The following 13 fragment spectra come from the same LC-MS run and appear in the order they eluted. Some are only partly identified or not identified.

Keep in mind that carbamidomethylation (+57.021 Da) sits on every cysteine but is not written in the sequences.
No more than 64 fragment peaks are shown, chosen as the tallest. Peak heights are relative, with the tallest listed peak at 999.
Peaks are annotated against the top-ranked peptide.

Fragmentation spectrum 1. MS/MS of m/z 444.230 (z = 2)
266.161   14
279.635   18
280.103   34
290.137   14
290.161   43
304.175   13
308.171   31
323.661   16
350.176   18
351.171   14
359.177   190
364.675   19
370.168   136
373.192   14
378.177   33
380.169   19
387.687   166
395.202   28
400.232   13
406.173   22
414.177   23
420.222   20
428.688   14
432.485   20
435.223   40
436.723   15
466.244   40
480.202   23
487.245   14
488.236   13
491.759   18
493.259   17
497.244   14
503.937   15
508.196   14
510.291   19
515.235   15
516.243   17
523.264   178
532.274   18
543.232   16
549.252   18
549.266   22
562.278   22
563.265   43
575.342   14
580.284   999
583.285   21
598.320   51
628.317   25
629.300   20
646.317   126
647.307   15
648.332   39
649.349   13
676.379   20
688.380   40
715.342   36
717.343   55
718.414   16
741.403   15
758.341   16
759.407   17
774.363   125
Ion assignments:
- 395.202: y3
- 466.244: y4
- 523.264: y5
- 580.284: y6
- 717.343: y7
- 359.177: y7++
- 774.363: y8
- 387.687: y8++
- 308.171: b3
- 493.259: b6
- 378.177: y3-NH3
- 563.265: y6-NH3
- 290.161: b3-H2O
- 435.223: prec-H2O++
Sequence: IGHGGAYGR [99%]
Bond coverage: 6 of 8 | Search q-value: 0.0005

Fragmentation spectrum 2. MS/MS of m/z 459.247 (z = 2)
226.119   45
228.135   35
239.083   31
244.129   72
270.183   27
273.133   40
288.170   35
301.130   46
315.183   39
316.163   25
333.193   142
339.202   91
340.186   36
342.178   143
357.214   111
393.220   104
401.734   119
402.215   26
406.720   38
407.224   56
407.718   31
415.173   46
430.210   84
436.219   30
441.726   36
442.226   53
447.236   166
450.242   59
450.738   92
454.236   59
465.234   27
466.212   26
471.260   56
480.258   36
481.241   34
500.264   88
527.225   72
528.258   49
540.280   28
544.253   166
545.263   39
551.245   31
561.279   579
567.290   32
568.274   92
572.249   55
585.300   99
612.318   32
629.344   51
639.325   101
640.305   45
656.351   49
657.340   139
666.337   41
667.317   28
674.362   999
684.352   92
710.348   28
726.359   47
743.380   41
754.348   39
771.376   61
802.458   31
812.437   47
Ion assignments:
- 333.193: y2
- 447.236: y3
- 561.279: y4
- 674.362: y5
- 802.458: y6
- 401.734: y6++
- 244.129: b2
- 357.214: b3
- 471.260: b4
- 585.300: b5
- 771.376: b6
- 315.183: y2-H2O
- 316.163: y2-NH3
- 430.210: y3-NH3
- 544.253: y4-NH3
- 657.340: y5-NH3
- 393.220: y6-NH3++
- 226.119: b2-H2O
- 339.202: b3-H2O
- 340.186: b3-NH3
- 567.290: b5-H2O
- 568.274: b5-NH3
- 754.348: b6-NH3
- 743.380: a6
- 450.242: prec-H2O++
- 450.738: prec-NH3++
- 228.135: internal LN
- 273.133: internal NW-CO
- 301.130: internal NW
- 342.178: internal LNN
- 415.173: internal NNW
- 528.258: internal LNNW
Sequence: DKLNNWK [99%]
Bond coverage: 6 of 6 | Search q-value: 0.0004

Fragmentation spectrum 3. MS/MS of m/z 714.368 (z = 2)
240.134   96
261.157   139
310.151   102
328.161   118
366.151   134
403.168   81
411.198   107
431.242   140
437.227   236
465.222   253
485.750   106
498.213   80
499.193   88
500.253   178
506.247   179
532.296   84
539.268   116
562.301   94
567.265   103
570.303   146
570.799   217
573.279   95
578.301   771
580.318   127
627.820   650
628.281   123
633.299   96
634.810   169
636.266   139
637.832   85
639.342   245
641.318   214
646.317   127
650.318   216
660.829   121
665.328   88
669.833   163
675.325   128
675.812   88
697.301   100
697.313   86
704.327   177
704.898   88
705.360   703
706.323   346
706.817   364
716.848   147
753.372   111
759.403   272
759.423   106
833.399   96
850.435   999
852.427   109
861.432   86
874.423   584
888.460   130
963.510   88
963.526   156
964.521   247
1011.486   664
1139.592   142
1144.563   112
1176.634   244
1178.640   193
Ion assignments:
- 431.242: y3
- 639.342: y5
- 753.372: y6
- 850.435: y7
- 963.510: y8
- 1176.634: y10
- 366.151: b3
- 465.222: b4
- 578.301: b5
- 1144.563: b10
- 641.318: b11++
- 833.399: y7-NH3
- 437.227: a4
- 705.360: prec-H2O++
- 328.161: internal NNV
- 567.265: internal PNAHF
- 704.327: internal PNAHFH
Sequence: HNNVIPNAHFHK [99%]
Bond coverage: 9 of 11 | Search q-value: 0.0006

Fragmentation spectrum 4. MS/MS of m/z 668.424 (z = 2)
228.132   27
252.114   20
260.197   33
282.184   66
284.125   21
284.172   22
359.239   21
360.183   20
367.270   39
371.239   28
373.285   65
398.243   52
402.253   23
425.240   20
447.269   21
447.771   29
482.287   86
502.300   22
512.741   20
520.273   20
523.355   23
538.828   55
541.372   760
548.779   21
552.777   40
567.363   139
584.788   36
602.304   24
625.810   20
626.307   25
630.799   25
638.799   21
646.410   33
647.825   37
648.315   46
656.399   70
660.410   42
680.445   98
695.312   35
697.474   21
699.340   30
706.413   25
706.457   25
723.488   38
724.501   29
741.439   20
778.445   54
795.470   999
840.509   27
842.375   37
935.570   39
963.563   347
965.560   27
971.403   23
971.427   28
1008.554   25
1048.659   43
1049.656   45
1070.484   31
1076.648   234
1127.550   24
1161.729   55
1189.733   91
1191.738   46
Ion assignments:
- 260.197: y2
- 373.285: y3
- 541.372: y5
- 656.399: y6
- 371.239: b3
- 567.363: b5
- 680.445: b6
- 795.470: b7
- 398.243: b7++
- 963.563: b9
- 482.287: b9++
- 1076.648: b10
- 538.828: b10++
- 1189.733: b11
- 1161.729: y11-H2O
- 778.445: b7-NH3
- 935.570: a9
- 1048.659: a10
- 282.184: internal PAL
- 284.125: internal DPA
- 425.240: internal PVID
- 1049.656: a10 iso1
Sequence: RITPVIDPALIK [99%]
Bond coverage: 7 of 11 | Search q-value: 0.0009

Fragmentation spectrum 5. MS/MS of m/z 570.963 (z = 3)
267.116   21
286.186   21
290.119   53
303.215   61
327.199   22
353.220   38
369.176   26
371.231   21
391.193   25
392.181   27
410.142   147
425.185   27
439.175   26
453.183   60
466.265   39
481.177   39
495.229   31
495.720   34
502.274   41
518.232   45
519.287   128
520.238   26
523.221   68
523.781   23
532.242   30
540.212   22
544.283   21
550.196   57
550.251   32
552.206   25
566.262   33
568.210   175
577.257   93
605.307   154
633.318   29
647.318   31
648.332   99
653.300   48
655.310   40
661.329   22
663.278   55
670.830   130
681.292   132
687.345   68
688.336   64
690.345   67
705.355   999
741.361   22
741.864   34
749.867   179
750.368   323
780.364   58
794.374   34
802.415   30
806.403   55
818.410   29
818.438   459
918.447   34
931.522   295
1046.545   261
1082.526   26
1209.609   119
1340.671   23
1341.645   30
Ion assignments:
- 303.215: y2
- 519.287: y4
- 648.332: y5
- 705.355: y6
- 818.438: y7
- 931.522: y8
- 466.265: y8++
- 1046.545: y9
- 523.781: y9++
- 1209.609: y10
- 605.307: y10++
- 1340.671: y11
- 670.830: y11++
- 749.867: y13++
- 806.403: y14++
- 371.231: b4
- 502.274: b5
- 780.364: b7
- 286.186: y2-NH3
- 687.345: y6-H2O
- 688.336: y6-NH3
- 741.361: y13-NH3++
- 353.220: b4-H2O
- 647.318: b6-H2O
- 290.119: internal SAM
- 392.181: internal YDL
- 410.142: internal MYD
- 453.183: internal SAMY
- 481.177: internal AMYD
- 523.221: internal MYDL
- 741.864: y13-NH3++ iso1
- 750.368: y13++ iso1
Sequence: VISAMYDLIGETDRK [99%]
Bond coverage: 11 of 14 | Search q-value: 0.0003

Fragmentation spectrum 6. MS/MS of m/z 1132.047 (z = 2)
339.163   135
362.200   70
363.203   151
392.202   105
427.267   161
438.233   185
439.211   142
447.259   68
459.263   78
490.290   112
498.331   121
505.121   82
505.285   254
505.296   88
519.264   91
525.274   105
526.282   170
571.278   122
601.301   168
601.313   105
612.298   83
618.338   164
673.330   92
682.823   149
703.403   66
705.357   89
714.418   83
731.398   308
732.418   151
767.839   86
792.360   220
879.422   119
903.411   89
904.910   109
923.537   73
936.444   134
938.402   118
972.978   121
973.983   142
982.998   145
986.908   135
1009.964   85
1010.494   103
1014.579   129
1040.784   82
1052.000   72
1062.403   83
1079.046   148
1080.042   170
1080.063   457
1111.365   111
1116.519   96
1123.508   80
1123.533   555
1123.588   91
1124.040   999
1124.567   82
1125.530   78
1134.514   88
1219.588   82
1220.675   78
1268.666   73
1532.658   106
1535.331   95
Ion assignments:
- 362.200: y4
- 525.274: y5
- 938.402: y8
- 1532.658: y13
- 904.910: y15++
- 731.398: b6
- 1009.964: y17-NH3++
- 339.163: b3-NH3
- 438.233: b4-NH3
- 601.301: b5-NH3
- 703.403: a6
- 1123.533: prec-NH3++
- 1124.040: prec-NH3++ iso1
Sequence: QVQVYIPSSHWYSYYSGAK [60%]

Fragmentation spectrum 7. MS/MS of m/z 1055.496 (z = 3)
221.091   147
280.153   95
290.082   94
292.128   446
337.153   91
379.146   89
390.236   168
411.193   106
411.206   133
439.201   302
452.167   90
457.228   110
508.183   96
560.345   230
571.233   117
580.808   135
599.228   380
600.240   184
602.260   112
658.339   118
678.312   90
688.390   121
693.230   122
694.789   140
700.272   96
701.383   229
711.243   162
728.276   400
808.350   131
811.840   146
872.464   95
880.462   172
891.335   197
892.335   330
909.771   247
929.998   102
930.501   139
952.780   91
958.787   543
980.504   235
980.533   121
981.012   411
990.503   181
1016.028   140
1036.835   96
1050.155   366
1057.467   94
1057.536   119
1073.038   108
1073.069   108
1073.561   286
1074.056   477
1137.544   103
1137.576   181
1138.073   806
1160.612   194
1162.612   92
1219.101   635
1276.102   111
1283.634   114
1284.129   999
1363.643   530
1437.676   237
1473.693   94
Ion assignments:
- 390.236: y3
- 560.345: y5
- 688.390: y6
- 1137.544: y22++
- 1219.101: y23++
- 1283.634: y24++
- 1363.643: y25++
- 221.091: b2
- 292.128: b3
- 439.201: b4
- 599.228: b5
- 728.276: b6
- 891.335: b7
- 411.206: a4
- 571.233: a5
- 379.146: internal AFC
Sequence: GYAFCEYSDSSVTDAAIQGLHGM(+15.99)QLGDKK [90%]
Bond coverage: 9 of 28 | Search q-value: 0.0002

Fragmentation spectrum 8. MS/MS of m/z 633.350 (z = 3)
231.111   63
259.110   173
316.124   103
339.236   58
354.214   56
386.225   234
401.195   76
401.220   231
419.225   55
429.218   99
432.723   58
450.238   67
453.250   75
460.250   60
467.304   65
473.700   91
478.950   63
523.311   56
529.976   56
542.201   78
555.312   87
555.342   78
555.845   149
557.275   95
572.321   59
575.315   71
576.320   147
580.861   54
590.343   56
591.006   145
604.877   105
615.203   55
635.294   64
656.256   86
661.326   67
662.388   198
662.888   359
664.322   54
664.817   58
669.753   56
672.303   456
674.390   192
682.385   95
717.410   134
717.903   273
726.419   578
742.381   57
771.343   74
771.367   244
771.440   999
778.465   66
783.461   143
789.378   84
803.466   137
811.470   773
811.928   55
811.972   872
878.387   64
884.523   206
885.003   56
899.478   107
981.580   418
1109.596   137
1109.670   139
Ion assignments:
- 575.315: y4
- 674.390: y5
- 771.440: y6
- 386.225: y6++
- 884.523: y7
- 981.580: y8
- 1109.670: y9
- 555.342: y9++
- 604.877: y10++
- 662.388: y11++
- 726.419: y12++
- 811.470: y14++
- 885.003: y15++
- 590.343: y15+++
- 789.378: b7
- 717.410: y12-H2O++
- 717.903: y12-NH3++
- 259.110: b2-H2O
- 316.124: b3-H2O
- 429.218: b4-H2O
- 557.275: b5-H2O
- 672.303: b6-H2O
- 771.367: b7-H2O
- 899.478: b8-H2O
- 450.238: b8-H2O++
- 1109.596: b10-H2O
- 555.312: b10-H2O++
- 811.972: y14++ iso1
Sequence: EFGLQDVKPLPVIWEK [99%]
Bond coverage: 11 of 15 | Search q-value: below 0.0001

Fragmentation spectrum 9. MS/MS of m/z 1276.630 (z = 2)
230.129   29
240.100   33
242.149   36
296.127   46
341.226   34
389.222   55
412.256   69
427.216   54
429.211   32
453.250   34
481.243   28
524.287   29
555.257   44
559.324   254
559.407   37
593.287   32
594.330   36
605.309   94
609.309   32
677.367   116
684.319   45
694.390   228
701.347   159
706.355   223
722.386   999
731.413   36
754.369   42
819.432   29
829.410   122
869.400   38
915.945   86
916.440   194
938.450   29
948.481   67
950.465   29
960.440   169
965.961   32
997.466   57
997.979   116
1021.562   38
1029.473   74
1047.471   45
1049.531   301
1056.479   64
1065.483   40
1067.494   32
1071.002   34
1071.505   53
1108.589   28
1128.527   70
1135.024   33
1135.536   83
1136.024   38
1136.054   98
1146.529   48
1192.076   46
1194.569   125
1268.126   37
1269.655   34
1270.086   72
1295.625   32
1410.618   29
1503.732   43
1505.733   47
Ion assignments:
- 605.309: y5
- 706.355: y6
- 950.465: y8
- 1503.732: y13
- 915.945: y16++
- 997.466: y17++
- 1071.002: y18++
- 1135.024: y19++
- 412.256: b4
- 559.324: b5
- 722.386: b6
- 819.432: b7
- 948.481: b8
- 1049.531: b9
- 694.390: a6
- 1268.126: prec-NH3++
- 242.149: internal LQ
- 429.211: internal TQQA
- 1071.505: y18++ iso1
- 1135.536: y19++ iso1
Sequence: AVLQFYPETPNQVDMITQQAMK [90%]
Bond coverage: 10 of 21 | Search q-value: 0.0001

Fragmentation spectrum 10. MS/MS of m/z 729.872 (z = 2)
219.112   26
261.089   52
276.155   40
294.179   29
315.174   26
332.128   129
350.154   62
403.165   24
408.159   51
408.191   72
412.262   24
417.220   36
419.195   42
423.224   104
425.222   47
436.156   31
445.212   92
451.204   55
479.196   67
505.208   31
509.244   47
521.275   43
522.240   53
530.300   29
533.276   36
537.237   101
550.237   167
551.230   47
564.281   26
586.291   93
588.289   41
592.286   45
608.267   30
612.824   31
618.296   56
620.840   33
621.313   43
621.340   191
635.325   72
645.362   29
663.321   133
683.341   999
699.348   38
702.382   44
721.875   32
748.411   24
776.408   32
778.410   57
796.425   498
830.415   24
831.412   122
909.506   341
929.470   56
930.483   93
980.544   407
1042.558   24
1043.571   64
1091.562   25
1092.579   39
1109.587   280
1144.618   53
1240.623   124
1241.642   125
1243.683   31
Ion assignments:
- 276.155: y2
- 423.224: y3
- 586.291: y4
- 683.341: y5
- 796.425: y6
- 909.506: y7
- 980.544: y8
- 1109.587: y9
- 1240.623: y10
- 219.112: b2
- 350.154: b3
- 479.196: b4
- 550.237: b5
- 663.321: b6
- 776.408: b7
- 778.410: y6-H2O
- 451.204: a4
- 522.240: a5
- 635.325: a6
- 748.411: a7
- 261.089: internal ME
- 332.128: internal MEA
- 408.159: internal FME
- 408.191: internal PYF
- 445.212: internal MEAL
- 521.275: internal LPYF
- 537.237: internal PYFE
Sequence: AFMEALLPYFEK [99%]
Bond coverage: 9 of 11 | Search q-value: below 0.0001
Probably mixed in: DTPTLVELYMFK [z=2] - y2 294.179, y3 425.222, y4 588.289, y6 830.415, y8 1042.558

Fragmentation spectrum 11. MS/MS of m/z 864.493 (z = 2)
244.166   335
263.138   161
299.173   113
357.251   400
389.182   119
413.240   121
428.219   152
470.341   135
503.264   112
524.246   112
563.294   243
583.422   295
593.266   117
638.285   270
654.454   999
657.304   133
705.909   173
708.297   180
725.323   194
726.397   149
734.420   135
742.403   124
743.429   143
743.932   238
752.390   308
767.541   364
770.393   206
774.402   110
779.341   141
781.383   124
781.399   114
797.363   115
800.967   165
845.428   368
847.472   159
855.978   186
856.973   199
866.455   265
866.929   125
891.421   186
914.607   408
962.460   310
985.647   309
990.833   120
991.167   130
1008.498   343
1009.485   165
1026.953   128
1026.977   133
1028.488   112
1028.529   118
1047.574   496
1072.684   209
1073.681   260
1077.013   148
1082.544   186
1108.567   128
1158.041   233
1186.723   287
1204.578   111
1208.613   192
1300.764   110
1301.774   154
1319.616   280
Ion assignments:
- 244.166: y2
- 357.251: y3
- 470.341: y4
- 583.422: y5
- 654.454: y6
- 767.541: y7
- 914.607: y8
- 985.647: y9
- 1072.684: y10
- 1186.723: y11
- 1300.764: y12
- 743.429: y14++
- 428.219: b4
- 705.909: y13-H2O++
- 734.420: y14-H2O++
- 524.246: b5-H2O
- 638.285: b6-H2O
- 725.323: b7-H2O
- 855.978: prec-NH3++
- 299.173: internal LGQ
- 743.932: y14++ iso1
- 1073.681: y10 iso1
- 1301.774: y12 iso1
Sequence: ELGQNNSAFIALLLPK [50%]; ELGQNNSAFIALILPK [50%]

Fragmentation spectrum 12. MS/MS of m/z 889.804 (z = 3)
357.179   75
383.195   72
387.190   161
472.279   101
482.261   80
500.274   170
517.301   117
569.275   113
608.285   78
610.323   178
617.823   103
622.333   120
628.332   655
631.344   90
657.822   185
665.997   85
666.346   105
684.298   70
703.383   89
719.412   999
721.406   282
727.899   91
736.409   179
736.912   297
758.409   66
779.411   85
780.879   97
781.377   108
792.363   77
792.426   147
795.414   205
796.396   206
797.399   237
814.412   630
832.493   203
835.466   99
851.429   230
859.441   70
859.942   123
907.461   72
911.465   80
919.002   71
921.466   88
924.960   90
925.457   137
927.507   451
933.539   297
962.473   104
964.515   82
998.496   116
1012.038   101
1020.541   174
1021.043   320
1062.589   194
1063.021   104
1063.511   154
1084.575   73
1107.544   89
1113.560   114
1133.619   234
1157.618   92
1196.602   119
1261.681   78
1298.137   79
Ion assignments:
- 719.412: y7
- 832.493: y8
- 933.539: y9
- 1062.589: y10
- 1133.619: y11
- 1261.681: y12
- 631.344: y12++
- 736.409: y14++
- 835.466: y16++
- 927.507: y18++
- 1020.541: y19++
- 1084.575: y20++
- 387.190: b4
- 500.274: b5
- 628.332: b6
- 814.412: b7
- 911.465: b8
- 998.496: b9
- 1196.602: b11
- 622.333: y12-H2O++
- 727.899: y14-NH3++
- 919.002: y18-NH3++
- 1012.038: y19-NH3++
- 482.261: b5-H2O
- 610.323: b6-H2O
- 796.396: b7-H2O
- 472.279: a5
- 357.179: internal DLQ
- 383.195: internal PSPT
- 736.912: y14++ iso1
- 1021.043: y19++ iso1
Sequence: SIADLQWPSPTPIQAETIPYALAGK [99%]
Bond coverage: 13 of 24 | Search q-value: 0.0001

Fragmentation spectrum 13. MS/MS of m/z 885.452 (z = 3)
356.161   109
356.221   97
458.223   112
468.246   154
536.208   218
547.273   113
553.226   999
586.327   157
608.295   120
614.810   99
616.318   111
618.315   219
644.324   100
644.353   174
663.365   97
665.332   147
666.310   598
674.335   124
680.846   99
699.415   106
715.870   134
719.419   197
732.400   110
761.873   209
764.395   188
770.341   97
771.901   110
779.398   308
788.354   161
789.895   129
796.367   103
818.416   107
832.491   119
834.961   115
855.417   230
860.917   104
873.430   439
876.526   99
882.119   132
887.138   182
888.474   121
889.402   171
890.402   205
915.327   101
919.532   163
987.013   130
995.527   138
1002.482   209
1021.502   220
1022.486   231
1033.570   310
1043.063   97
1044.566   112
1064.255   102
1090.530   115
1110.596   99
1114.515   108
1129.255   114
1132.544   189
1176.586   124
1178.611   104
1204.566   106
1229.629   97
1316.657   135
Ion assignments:
- 719.419: y6
- 832.491: y7
- 919.532: y8
- 1033.570: y9
- 553.226: b5
- 666.310: b6
- 779.398: b7
- 1022.486: b9
- 1043.063: y18-NH3++
- 536.208: b5-NH3
- 356.221: internal EIL
- 468.246: internal PQEI
Sequence: (-17.03)-QSPQEILNEWSVNLNSLMTIINK [90%]
Bond coverage: 8 of 22 | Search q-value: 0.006

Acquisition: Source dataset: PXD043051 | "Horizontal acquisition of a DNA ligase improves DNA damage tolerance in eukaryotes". The material is from Adineta vaga. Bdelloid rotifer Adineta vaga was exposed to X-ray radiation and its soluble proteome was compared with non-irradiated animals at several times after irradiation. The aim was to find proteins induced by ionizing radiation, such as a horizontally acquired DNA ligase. Recorded for this sample: material: whole animal soluble protein extract. Peptides were generated by digestion with trypsin. Note that the instrument was timsTOF Pro.